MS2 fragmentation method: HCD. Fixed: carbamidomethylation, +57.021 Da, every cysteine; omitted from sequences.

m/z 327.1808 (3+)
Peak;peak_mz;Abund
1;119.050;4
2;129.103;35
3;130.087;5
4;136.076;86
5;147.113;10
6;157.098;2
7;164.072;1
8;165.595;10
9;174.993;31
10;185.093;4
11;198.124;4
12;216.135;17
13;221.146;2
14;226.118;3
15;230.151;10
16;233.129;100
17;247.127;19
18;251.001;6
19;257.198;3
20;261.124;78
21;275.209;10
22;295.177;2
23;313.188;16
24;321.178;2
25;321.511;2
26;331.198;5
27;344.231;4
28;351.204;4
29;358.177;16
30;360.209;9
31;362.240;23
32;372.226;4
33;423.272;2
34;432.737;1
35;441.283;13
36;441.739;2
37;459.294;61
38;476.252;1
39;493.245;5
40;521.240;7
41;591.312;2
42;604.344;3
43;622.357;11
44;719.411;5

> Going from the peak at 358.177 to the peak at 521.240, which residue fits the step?
The two peaks differ by 163.063; this matches tyrosine (Y), residue mass 163.063.

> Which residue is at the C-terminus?
K = lysine.

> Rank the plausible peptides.
1) PYPYPSKK, 0.99

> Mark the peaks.
129.10 is y1-H2O+; 130.09 is y1-NH3+; 136.08 is immonium Y; 147.11 is y1+; 157.10 is internal-PS-CO; 185.09 is internal-PS; 198.12 is internal-SK-H2O; 216.14 is internal-SK; 221.15 is y4-H2O++; 230.15 is y4++; 233.13 is a2+; 257.20 is y2-H2O+; 261.12 is b2+; 275.21 is y2+; 295.18 is internal-PSK-H2O; 313.19 is internal-PSK; 321.18 is precursor-H2O+++; 344.23 is y3-H2O+; 351.20 is y6-H2O++; 358.18 is b3+; 360.21 is y6++; 362.24 is y3+; 432.74 is y7-H2O++; 441.28 is y4-H2O+; 441.74 is y7++; 459.29 is y4+; 476.25 is internal-YPSK; 493.25 is a4+; 521.24 is b4+; 604.34 is y5-H2O+; 622.36 is y5+; 719.41 is y6+

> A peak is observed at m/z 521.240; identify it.
The signal at m/z 521.240 is annotated b4+: the first 4 residues (PYPY), charge 1+.

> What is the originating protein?
Thioredoxin-related transmembrane protein 1 (TMX1, Q9H3N1), residues 216 to 223.

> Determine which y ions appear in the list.
y1, y2, y3, y4, y5, y6 and y7.